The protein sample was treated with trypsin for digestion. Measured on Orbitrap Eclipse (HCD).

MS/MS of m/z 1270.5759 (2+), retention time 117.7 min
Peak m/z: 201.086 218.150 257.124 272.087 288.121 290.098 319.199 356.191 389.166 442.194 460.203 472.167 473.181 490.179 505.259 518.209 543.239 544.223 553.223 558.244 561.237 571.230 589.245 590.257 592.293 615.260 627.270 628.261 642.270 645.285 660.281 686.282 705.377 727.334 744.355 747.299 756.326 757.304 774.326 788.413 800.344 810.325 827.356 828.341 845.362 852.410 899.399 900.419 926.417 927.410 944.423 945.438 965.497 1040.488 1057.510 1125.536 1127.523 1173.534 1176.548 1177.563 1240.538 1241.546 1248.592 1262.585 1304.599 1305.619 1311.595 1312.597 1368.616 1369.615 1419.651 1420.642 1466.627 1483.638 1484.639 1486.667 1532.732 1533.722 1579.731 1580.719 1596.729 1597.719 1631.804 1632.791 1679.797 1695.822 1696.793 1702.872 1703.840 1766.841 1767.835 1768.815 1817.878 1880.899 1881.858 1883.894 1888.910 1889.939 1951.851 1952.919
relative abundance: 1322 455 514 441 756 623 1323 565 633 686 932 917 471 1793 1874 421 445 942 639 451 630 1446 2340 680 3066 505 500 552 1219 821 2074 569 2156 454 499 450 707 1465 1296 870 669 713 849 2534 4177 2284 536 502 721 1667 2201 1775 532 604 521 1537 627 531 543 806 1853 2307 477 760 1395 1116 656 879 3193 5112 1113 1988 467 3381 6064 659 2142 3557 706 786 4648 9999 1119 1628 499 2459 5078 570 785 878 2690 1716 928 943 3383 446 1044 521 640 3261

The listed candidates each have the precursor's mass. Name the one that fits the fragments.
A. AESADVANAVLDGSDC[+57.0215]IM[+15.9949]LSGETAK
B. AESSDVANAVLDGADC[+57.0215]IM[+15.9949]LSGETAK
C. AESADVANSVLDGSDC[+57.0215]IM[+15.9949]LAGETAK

Choose B, AESSDVANAVLDGADC[+57.0215]IM[+15.9949]LSGETAK.

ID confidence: 99%
Fragment assignments:
201.086	b2
218.150	y2
257.124	int. ANA
272.087	int. SSD-H2O
288.121	b3
290.098	int. SSD
319.199	y3
356.191	int. VANA
389.166	int. SSDV
472.167	b5-H2O
490.179	b5
505.259	y5
571.230	b6-H2O
589.245	b6
592.293	y6
642.270	b7-H2O
660.281	b7
705.377	y7
756.326	b8-H2O
757.304	b8-NH3
774.326	b8
788.413	y8-CH4SO
827.356	b9-H2O
828.341	b9-NH3
845.362	b9
852.410	y8
926.417	b10-H2O
927.410	b10-NH3
944.423	b10
965.497	y9
1040.488	b11-NH3
1057.510	b11
1125.536	y10
1176.548	y11-CH4SO
1240.538	y11
1241.546	y11 13C
1311.595	y12
1312.597	y12 13C
1368.616	y13
1369.615	y13 13C
1466.627	y14-NH3
1483.638	y14
1484.639	y14 13C
1532.732	y15-CH4SO
1533.722	y15-CH4SO 13C
1596.729	y15
1695.822	y16
1766.841	y17
1880.899	y18